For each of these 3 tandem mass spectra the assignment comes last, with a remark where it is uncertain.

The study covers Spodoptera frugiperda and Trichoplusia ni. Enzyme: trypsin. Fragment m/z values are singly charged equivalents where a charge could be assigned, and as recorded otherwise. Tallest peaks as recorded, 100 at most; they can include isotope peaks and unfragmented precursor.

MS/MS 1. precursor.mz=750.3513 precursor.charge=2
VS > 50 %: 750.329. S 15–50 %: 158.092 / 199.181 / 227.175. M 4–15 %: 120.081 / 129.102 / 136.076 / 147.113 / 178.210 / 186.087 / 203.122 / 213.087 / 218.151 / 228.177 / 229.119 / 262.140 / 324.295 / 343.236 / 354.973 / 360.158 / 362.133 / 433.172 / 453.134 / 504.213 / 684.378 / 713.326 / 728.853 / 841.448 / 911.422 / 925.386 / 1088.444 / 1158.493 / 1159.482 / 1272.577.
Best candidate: unassigned

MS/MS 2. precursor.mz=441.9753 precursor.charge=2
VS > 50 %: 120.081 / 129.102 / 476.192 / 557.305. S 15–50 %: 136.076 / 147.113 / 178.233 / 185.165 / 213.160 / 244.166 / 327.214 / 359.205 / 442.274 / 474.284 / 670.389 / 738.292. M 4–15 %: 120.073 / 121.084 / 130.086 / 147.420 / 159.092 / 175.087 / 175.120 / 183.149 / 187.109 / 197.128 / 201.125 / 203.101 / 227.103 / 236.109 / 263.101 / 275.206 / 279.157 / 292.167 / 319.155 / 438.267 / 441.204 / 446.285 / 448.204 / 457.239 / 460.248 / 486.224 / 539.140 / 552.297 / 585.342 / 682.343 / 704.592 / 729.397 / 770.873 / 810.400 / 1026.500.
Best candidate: not identified

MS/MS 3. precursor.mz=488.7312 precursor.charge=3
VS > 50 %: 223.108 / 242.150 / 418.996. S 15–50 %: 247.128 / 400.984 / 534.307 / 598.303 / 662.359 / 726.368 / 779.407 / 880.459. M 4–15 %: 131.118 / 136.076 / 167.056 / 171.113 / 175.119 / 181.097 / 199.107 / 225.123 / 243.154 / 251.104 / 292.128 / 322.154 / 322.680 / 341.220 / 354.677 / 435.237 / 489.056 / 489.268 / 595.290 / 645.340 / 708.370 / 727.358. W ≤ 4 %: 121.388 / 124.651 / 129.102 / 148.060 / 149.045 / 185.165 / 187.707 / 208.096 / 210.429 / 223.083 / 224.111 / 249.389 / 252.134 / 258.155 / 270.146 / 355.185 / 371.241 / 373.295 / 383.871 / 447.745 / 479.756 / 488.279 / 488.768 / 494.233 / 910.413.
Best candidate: no reliable match